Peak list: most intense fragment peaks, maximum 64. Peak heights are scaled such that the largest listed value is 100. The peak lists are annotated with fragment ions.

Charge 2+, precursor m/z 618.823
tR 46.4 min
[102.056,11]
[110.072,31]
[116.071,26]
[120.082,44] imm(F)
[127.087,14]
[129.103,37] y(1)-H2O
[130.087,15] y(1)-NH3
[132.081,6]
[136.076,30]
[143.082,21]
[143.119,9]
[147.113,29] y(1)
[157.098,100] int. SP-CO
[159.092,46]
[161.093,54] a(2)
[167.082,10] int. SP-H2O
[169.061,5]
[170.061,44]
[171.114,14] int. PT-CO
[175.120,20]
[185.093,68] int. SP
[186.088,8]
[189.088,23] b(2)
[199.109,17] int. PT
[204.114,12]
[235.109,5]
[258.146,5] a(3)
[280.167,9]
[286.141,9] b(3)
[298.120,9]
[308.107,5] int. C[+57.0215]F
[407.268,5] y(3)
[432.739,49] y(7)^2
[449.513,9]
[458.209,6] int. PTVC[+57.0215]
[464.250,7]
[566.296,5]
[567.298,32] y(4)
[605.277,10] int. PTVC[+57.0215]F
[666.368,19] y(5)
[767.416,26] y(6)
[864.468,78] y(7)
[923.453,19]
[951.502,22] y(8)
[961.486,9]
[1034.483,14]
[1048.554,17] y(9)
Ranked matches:
  TSPSPTVC[+57.0215]FLK (confidence 99%)
PTMs: carbamidomethylation on C8
Molecular formula: C55H89N13O17S
Backbone bonds with an ion: 8 of 10
Protein match: Vitamin D-binding protein (GC, F6T0P6)
Protein positions: 205-215
Precursor neutral mass: 1235.631 Da
Order not shown by the fragments: T1-S2, F9-L10

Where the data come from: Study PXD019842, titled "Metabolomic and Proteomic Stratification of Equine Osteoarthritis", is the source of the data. Taxon: Equus caballus. Recorded for this sample: material: synovial fluid; extract: ProteoMiner depleted. Proteins were subjected to digestion with trypsin. MS/MS acquired on Q Exactive.